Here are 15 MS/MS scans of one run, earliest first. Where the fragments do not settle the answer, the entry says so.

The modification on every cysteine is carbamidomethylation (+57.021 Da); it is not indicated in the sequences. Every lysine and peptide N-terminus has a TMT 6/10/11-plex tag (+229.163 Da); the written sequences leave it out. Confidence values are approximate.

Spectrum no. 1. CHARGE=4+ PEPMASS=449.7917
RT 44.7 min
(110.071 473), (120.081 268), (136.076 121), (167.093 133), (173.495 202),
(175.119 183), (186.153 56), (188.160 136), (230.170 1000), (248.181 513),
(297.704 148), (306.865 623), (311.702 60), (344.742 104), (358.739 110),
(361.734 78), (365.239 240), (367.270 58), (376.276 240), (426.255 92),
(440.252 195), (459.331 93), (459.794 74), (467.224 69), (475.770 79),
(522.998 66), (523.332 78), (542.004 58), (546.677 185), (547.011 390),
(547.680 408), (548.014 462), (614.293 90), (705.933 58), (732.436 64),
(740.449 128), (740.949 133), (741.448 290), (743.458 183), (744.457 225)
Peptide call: KM[+31.9898]EAIKK [low, 40%]
Fragment ions: y1 = 376.28 | y2++ = 367.27 | y4++ = 459.33 | b3++ = 440.25 | b4++ = 475.77 | cleaved tag = 230.17

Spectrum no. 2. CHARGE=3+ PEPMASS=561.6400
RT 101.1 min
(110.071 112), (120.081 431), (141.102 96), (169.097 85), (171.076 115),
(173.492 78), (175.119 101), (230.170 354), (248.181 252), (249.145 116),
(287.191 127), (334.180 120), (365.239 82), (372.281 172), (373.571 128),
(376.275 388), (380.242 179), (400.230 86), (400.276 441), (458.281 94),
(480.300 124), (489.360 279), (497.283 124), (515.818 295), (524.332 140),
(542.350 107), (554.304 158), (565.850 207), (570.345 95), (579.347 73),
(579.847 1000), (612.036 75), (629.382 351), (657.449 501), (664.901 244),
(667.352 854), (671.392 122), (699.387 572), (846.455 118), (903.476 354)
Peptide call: GIP[+15.9949]GEFGLP[+15.9949]GPAGPR [moderate, 75%]
Fragment ions: y1 = 175.12 | y4 = 400.23 | y5 = 497.28 | y5++ = 249.15 | y6 = 554.30 | y7 = 667.35 | y7++ = 334.18 | b1 = 287.19 | b2 = 400.28 | b4 = 570.35 | b5 = 699.39 | b6 = 846.46 | b7 = 903.48 | a2 = 372.28 | a4 = 542.35 | a5 = 671.39 | int PA-CO = 141.10 | int PA = 169.10 | int P[+15.9949]G = 171.08 | Imm-F = 120.08 | cleaved tag = 230.17

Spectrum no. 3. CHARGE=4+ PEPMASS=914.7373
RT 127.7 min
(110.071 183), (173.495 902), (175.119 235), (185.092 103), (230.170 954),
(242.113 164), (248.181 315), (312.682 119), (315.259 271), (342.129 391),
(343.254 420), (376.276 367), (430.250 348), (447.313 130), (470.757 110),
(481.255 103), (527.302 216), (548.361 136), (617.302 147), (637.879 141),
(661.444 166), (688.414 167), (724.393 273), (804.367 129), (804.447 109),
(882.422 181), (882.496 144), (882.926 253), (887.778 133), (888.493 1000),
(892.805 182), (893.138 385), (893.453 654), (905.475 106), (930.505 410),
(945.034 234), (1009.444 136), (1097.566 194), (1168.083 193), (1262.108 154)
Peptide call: AEPPPSTSTPEDLSQLPSTDEAEKAEIK at M+1 [high, 90%]
Fragment ions: y1 = 376.28 | y8++ = 688.41 | y12++ = 888.49 | y13++ = 945.03 | b2 = 430.25 | b3 = 527.30 | b9 = 1097.57 | int PED = 342.13 | cleaved tag = 230.17

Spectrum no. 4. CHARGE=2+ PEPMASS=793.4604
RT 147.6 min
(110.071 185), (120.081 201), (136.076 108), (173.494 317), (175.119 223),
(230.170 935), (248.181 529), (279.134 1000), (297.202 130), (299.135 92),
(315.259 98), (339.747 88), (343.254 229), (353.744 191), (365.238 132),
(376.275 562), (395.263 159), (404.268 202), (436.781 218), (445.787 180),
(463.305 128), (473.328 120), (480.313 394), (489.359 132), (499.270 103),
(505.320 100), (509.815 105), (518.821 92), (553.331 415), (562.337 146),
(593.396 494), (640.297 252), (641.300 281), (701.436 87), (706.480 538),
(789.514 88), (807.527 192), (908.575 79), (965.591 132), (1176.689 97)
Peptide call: IHLITTQSAIPY [very high, 99%]
Fragment ions: y2 = 279.13 | b1 = 343.25 | b2 = 480.31 | b3 = 593.40 | b4 = 706.48 | b5 = 807.53 | b6 = 908.58 | b7++ = 518.82 | b8++ = 562.34 | b5-H2O = 789.51 | b6-H2O++ = 445.79 | b7-H2O++ = 509.82 | b8-H2O++ = 553.33 | b9-H2O = 1176.69 | a1 = 315.26 | Imm-H = 110.07 | Imm-Y = 136.08 | cleaved tag = 230.17

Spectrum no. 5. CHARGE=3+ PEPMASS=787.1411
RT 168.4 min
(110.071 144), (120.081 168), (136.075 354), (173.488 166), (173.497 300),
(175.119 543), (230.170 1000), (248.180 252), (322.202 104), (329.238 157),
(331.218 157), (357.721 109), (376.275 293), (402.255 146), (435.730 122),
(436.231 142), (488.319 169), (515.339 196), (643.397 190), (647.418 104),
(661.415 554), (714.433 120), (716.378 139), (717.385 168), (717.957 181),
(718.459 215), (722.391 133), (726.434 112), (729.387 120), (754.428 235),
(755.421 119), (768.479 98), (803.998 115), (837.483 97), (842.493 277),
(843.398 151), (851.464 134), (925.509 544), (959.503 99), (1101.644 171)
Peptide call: VLD[-18.0106]SGAPIKIPVGPETLGR [very low, 35%]
Fragment ions: y1 = 175.12 | y7 = 729.39 | y9 = 925.51 | b1 = 329.24 | b6 = 754.43 | b9++ = 661.42 | b10++ = 717.96 | a6 = 726.43 | cleaved tag = 230.17 | b10++ isotope = 718.46

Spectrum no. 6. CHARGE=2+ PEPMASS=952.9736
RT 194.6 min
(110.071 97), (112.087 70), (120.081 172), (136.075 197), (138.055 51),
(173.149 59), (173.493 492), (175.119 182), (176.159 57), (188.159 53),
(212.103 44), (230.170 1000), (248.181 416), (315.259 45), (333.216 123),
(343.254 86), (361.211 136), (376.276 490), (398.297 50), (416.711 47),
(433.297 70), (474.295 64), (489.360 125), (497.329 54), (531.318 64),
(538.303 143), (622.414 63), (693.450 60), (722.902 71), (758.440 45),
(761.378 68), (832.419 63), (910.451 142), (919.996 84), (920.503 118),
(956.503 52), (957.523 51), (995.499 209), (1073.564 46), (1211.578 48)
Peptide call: MLGYTDAQFTELMR [high, 85%]
Fragment ions: y1 = 175.12 | y8 = 995.50 | y10 = 1211.58 | b1 = 361.21 | b2 = 474.30 | b3 = 531.32 | b6 = 910.45 | a1 = 333.22 | Imm-R-NH3 = 112.09 | Imm-F = 120.08 | Imm-Y = 136.08 | cleaved tag = 230.17

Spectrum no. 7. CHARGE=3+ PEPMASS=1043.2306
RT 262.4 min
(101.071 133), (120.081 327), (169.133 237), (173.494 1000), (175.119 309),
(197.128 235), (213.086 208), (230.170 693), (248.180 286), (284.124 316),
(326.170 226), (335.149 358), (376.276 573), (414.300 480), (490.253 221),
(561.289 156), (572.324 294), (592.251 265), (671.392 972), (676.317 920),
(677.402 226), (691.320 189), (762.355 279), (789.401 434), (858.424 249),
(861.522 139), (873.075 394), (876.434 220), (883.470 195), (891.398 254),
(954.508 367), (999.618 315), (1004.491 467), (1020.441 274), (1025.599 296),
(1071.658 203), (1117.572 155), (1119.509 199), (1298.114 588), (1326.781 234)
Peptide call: NEVVPDAMATFPVEAPASPLALSVDK at M+1 [high, 90%]
Fragment ions: y1 = 376.28 | y4 = 677.40 | y6 = 861.52 | y8 = 1071.66 | y11 = 1326.78 | b3 = 572.32 | b4 = 671.39 | b6 = 883.47 | b7 = 954.51 | int PDA = 284.12 | int PVE = 326.17 | Imm-F = 120.08 | cleaved tag = 230.17

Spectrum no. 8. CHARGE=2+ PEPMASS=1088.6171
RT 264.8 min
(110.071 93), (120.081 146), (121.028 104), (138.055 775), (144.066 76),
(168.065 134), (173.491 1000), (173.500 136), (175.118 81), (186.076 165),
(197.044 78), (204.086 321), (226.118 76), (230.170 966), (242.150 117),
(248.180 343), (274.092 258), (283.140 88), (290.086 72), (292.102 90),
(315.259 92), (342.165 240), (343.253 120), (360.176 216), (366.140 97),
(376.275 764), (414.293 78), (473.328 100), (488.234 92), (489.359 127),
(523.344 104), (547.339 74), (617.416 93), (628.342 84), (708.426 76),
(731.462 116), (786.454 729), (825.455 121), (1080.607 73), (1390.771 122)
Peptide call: none found

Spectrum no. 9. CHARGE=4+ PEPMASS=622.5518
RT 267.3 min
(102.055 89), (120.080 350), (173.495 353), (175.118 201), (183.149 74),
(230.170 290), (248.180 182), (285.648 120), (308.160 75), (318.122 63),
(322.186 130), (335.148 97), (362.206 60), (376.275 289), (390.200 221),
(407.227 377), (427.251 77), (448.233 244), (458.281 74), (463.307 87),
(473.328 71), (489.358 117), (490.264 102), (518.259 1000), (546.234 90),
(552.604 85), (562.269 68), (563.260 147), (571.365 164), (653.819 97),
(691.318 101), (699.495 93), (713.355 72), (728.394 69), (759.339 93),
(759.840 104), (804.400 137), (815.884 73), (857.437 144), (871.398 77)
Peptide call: CQPLELAGLSFAELQDLCR, carrying a calcium ion in place of two protons (+37.947 Da) at an undetermined site [high, 90%]
Fragment ions: y1 = 175.12 | y2 = 335.15 | y3 = 448.23 | y4 = 563.26 | y5 = 691.32 | y6 = 804.40 | y13++ = 759.34 | y14++ = 815.88 | b1 = 390.20 | b2 = 518.26 | b4 = 728.39 | b5 = 857.44 | y2-NH3 = 318.12 | y4-NH3 = 546.23 | y15-H2O++ = 871.40 | a1 = 362.21 | a2 = 490.26 | int LELA = 427.25 | Imm-E = 102.06 | Imm-F = 120.08 | cleaved tag = 230.17 | y13++ isotope = 759.84

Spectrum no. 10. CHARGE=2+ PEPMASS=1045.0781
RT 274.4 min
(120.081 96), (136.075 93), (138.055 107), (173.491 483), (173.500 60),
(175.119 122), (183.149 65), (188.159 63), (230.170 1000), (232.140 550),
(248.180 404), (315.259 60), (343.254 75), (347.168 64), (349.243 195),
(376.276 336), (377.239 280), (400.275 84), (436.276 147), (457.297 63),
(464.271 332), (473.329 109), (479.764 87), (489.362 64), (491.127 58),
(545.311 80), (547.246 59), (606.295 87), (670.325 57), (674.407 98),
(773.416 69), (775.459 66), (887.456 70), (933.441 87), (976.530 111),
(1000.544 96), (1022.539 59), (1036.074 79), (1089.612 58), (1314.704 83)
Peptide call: FSPLTSNLINLLAEN[+0.9840]GR [very high, 99%]
Fragment ions: y1 = 175.12 | y2 = 232.14 | y3 = 347.17 | y5 = 547.25 | y7 = 773.42 | y8 = 887.46 | y9 = 1000.54 | y12 = 1314.70 | b1 = 377.24 | b2 = 464.27 | b4 = 674.41 | b5 = 775.46 | b7 = 976.53 | b8 = 1089.61 | a1 = 349.24 | a2 = 436.28 | parent-H2O++ = 1036.07 | Imm-F = 120.08 | cleaved tag = 230.17

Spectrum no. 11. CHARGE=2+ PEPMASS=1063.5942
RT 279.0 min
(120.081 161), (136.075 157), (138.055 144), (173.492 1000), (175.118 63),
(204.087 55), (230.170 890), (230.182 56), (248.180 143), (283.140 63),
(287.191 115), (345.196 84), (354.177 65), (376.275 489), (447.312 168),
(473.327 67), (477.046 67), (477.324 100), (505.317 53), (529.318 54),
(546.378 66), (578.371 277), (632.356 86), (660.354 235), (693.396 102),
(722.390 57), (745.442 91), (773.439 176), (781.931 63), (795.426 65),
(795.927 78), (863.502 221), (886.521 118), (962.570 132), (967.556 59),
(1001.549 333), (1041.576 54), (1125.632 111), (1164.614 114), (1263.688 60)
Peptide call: GPFELLDYVGLDTTK [very high, 99%]
Fragment ions: y1 = 376.28 | y2 = 477.32 | y3 = 578.37 | y4 = 693.40 | y6 = 863.50 | y7 = 962.57 | y8 = 1125.63 | b1 = 287.19 | b4 = 660.35 | b5 = 773.44 | b6 = 886.52 | b7 = 1001.55 | b8 = 1164.61 | b9 = 1263.69 | a4 = 632.36 | a5 = 745.44 | Imm-F = 120.08 | Imm-Y = 136.08 | cleaved tag = 230.17

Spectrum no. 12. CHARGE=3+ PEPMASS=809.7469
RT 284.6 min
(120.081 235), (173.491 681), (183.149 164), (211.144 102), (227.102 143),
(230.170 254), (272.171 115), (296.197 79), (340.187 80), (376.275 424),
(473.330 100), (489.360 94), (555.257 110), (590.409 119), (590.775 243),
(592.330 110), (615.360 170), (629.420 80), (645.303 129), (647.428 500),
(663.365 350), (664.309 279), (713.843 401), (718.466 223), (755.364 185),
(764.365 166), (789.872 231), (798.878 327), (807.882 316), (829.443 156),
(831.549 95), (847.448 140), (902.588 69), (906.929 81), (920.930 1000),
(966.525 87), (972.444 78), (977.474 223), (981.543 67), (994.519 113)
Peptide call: DFYMTDSISRASQTM[+15.9949]AK at M+1 [very low, 20%]; else DFYM[+15.9949]TDSISRASQTMAK at M+1 [very low, 15%]
Too few site-determining ions to place the modification firmly.
Fragment ions under the best match: y1 = 376.28 | y7 = 981.54 | Imm-F = 120.08 | cleaved tag = 230.17

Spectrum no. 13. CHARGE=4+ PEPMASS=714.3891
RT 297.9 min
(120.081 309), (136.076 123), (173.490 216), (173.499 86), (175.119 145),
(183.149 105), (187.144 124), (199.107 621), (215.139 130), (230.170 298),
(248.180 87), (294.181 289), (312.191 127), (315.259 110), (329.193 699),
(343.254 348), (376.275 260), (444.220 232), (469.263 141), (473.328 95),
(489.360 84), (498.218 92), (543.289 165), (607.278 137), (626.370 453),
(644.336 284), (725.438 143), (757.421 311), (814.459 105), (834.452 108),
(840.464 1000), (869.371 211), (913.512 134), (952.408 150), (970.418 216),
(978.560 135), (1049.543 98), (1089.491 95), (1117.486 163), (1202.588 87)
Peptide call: IPADVDPLTITSSLSSDGVLTVN[+0.9840]GPR [high, 90%]
Fragment ions: y1 = 175.12 | y3 = 329.19 | y4 = 444.22 | y5 = 543.29 | y6 = 644.34 | y7 = 757.42 | y9 = 913.51 | b1 = 343.25 | b4 = 626.37 | b5 = 725.44 | b6 = 840.46 | a1 = 315.26 | int LT-CO = 187.14 | int LT = 215.14 | int PLT-H2O = 294.18 | int PLT = 312.19 | int PADVD = 498.22 | cleaved tag = 230.17

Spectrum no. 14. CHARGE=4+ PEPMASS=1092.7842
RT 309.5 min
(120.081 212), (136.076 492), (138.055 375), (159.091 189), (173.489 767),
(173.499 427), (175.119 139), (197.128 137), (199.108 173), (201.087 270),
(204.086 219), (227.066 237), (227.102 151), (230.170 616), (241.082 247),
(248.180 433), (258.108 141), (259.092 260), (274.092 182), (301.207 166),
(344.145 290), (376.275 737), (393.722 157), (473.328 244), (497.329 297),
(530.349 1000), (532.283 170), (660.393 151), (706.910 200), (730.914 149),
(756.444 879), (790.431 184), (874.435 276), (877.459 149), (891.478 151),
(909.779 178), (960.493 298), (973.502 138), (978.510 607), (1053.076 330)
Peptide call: APVYSGSSPVSGYFVDFKEEDSGEWNTVNEVATANR at M+1 [high, 90%]
Fragment ions: y1 = 175.12 | y5 = 532.28 | y8 = 874.44 | y9 = 973.50 | b1 = 301.21 | b3 = 497.33 | b4 = 660.39 | b7 = 891.48 | b8 = 978.51 | b8-H2O = 960.49 | Imm-F = 120.08 | Imm-Y = 136.08 | Imm-W = 159.09 | cleaved tag = 230.17

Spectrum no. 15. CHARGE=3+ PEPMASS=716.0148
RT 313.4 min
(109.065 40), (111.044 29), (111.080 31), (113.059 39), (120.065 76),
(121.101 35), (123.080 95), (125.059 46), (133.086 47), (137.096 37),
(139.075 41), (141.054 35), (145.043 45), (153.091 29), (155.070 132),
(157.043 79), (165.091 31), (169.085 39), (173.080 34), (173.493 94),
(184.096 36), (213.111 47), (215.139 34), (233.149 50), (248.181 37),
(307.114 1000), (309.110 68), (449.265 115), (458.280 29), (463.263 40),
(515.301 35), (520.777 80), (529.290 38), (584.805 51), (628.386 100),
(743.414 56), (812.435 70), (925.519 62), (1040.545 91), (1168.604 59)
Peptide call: no confident match

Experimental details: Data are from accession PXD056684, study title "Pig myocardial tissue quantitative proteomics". This sample is of Sus scrofa domesticus origin. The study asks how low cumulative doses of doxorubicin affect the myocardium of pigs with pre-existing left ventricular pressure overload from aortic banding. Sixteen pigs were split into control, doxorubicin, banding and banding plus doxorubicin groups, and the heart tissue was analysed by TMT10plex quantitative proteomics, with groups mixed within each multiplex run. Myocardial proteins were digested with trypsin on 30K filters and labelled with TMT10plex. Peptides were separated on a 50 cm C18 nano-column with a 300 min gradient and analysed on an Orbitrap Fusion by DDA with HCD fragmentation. Sample conditions: strain: Large White; material: myocardial tissue. Proteolytic enzyme: trypsin. Instrument used: Orbitrap Fusion. Fragmentation used: HCD.